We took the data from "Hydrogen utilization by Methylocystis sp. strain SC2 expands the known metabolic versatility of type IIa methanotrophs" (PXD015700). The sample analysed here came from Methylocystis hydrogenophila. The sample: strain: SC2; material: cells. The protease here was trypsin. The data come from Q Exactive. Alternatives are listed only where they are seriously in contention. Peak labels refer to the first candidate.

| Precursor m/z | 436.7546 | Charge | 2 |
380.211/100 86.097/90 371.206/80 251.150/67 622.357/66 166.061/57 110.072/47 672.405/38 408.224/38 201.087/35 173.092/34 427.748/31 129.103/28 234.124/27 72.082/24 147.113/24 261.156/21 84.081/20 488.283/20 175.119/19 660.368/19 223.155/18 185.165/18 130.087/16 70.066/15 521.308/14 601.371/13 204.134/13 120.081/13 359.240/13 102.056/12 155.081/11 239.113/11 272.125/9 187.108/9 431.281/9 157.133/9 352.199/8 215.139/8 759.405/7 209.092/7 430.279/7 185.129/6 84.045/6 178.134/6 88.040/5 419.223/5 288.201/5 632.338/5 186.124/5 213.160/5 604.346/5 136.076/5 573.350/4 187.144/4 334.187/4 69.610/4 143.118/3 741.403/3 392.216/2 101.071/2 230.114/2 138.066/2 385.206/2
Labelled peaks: 147.113 -> y1; 204.134 -> y2; 261.156 -> y3; 408.224 -> y4; 521.308 -> y5; 622.357 -> y6; 380.211 -> y7++; 251.150 -> b2; 352.199 -> b3; 129.103 -> y1-H2O; 130.087 -> y1-NH3; 186.124 -> y2-H2O; 187.108 -> y2-NH3; 604.346 -> y6-H2O; 741.403 -> y7-H2O; 371.206 -> y7-H2O++; 334.187 -> b3-H2O; 223.155 -> a2; 427.748 -> parent-H2O++; 187.144 -> int. TI-CO; 215.139 -> int. TI; 239.113 -> int. HT; 84.081 -> K-NH3 immonium; 86.097 -> L/I immonium; 110.072 -> H immonium; 120.081 -> F immonium
Candidates, best first:
* IHTIFGGK - near certain, 99%
Chemical formula: C41H65N11O10; Monoisotopic mass: 871.4916 Da; Bonds covered: 7 of 7; Observed mass: 871.495 Da; Residues the ladder does not order: none
Probable second peptide in the scan: AEALEAIR [z=2] - 175.119 -> y1; 201.087 -> b2; 272.125 -> b3; 288.201 -> y2; 359.240 -> y3; 385.206 -> b4; 488.283 -> y4; 601.371 -> y5; 672.405 -> y6